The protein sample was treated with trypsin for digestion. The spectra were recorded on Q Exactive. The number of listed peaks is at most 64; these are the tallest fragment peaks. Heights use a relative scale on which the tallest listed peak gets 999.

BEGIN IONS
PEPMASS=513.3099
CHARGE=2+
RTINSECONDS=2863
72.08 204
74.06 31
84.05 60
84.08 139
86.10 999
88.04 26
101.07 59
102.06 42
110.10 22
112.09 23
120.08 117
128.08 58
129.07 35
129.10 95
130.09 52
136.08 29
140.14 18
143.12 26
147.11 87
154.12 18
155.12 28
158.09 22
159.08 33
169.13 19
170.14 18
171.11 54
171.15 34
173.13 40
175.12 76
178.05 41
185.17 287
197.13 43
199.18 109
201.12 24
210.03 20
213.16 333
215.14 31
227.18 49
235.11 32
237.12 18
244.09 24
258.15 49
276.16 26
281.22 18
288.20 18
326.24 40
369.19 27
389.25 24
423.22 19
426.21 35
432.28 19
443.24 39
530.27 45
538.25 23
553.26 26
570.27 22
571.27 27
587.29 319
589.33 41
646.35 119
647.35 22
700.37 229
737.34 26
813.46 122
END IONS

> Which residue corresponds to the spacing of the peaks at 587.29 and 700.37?
That is a gap of 113.08, so it matches leucine or isoleucine (L/I) (residue mass 113.08).

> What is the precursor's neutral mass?
Computed: 1024.605 Da. Method: (m/z − 1.00728) × 2.

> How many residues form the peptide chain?
Residues: 10.

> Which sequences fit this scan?
* VLILGSGPNR (confidence 99%)

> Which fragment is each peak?
imm V 72.08
imm L/I 86.10
imm R-NH3 112.09
internal LG-CO 143.12
y1-NH3 158.09
internal LG 171.11
y1 175.12
a2 185.17
internal LI-CO 199.18
b2 213.16
internal LI 227.18
internal LGS 258.15
b3 326.24
y3-NH3 369.19
y4-NH3 426.21
y4 443.24
y5 530.27
y6-NH3 570.27
y6 587.29
y7 700.37
y8 813.46

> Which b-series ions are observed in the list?
b2 and b3.

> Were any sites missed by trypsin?
No site was missed.

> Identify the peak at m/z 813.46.
m/z 813.46 is y8: the last 8 residues (ILGSGPNR), charge 1+.